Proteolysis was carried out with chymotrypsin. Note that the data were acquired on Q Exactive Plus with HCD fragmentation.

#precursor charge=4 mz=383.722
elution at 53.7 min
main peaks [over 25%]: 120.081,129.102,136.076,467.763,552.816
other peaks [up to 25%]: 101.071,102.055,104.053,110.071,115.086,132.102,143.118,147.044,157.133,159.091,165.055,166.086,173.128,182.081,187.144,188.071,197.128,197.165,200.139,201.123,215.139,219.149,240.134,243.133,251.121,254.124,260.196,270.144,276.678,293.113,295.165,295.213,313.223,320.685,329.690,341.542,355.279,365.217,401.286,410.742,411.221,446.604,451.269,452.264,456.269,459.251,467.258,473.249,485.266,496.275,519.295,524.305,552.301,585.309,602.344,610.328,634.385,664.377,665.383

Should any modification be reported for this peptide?
Nope.

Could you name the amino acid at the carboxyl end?
Leucine or isoleucine (L/I)

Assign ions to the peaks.
- y1, 132.102
- y2, 295.165
- y3, 451.269
- y5, 664.377
- y6 2+, 410.742
- y7 2+, 467.763
- y8 2+, 524.305
- y9 2+, 552.816
- y10 2+, 610.328
- b2, 200.139
- b3, 313.223
- b5, 485.266
- y7-NH3 2+, 459.251
- b3-H2O, 295.213
- b4-NH3, 411.221
- b5-H2O, 467.258
- immonium Y, 136.076

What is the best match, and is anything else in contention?
KAIDGLNRNVRYL, probability 0.99

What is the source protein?
Aldo-keto reductase family 1 member C1 (AKR1C1, Q04828), residues 294 to 306 (not unique: other genes encoding it, 1).